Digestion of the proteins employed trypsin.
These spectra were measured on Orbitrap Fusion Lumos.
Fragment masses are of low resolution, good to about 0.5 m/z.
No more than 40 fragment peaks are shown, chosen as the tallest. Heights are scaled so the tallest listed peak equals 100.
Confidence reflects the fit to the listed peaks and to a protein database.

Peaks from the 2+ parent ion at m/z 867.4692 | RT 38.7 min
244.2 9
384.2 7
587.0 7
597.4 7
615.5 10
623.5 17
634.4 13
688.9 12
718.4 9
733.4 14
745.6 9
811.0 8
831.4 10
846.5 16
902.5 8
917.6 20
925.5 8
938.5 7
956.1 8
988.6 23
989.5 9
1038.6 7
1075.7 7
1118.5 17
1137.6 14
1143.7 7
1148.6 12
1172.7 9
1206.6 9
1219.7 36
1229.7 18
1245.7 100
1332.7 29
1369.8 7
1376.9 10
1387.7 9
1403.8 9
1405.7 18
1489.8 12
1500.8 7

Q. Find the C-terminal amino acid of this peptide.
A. Lysine [K].

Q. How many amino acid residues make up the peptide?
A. A total of 15 residues.

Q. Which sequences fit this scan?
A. LMLFGPHEIVSYLSK [99%]

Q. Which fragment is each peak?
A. 1229.7 [y11], 1137.6 [b10], 1489.8 [y13], 688.9 [y12^2+], 615.5 [y11^2+], 1376.9 [y12], 745.6 [y13^2+], 1387.7 [b12], 1172.7 [y10], 1206.6 [b11-H2O], 925.5 [b8], 811.0 [y14^2+], 1500.8 [b13], 938.5 [y8], 1038.6 [b9], 597.4 [y5], 1075.7 [y9], 587.0 [y10^2+], 1369.8 [b12-H2O]